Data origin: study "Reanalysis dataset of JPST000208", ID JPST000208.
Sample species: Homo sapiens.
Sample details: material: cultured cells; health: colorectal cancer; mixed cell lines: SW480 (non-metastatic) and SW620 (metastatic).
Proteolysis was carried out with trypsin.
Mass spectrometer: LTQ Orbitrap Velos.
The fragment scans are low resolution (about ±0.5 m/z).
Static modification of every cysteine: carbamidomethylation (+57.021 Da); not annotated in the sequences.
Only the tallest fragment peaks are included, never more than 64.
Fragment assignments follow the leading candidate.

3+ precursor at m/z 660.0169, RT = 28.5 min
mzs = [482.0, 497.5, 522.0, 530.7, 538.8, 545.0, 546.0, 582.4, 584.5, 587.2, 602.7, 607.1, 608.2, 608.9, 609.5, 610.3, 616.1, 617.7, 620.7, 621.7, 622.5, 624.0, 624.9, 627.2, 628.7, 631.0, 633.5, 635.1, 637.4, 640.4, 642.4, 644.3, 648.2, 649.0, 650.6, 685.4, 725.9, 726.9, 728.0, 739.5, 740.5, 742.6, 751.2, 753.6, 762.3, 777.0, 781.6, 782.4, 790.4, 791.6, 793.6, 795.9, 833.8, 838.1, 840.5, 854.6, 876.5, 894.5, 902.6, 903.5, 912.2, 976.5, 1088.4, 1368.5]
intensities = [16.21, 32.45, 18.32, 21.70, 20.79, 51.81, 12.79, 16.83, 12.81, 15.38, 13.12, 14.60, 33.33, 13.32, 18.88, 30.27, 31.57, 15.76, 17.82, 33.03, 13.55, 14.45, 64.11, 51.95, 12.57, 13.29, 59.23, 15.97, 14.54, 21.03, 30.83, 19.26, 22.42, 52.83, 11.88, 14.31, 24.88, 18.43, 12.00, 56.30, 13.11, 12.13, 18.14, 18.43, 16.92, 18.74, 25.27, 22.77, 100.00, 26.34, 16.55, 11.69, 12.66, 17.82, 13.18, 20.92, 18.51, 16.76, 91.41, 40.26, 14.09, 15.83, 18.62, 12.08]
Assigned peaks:
- y(4), 497.5
- b(9)²⁺, 538.8
- y(8)²⁺, 545.0
- b(6)-NH3, 582.4
- y(14)³⁺, 608.2
- y(9)²⁺, 608.9
- y(5), 610.3
- b(10)²⁺, 620.7
- y(15)³⁺, 627.2
- y(11)²⁺, 725.9
- y(6), 739.5
- y(6) 13C, 740.5
- b(7), 762.3
- y(12)²⁺, 790.4
- y(13)²⁺, 854.6
- y(7), 902.6
- y(7) 13C, 903.5
- b(11), 1368.5
Suggested sequence: VGNKEAYKWYELGHKR (0.99)
Modified residues: none
Chemical formula: C91H136N26O24
Theoretical neutral mass: 1977.0221 Da
Precursor error: +3.4 ppm
Protein: Aspartyl/asparaginyl beta-hydroxylase (ASPH, Q12797)
Measured neutral mass: 1977.029 Da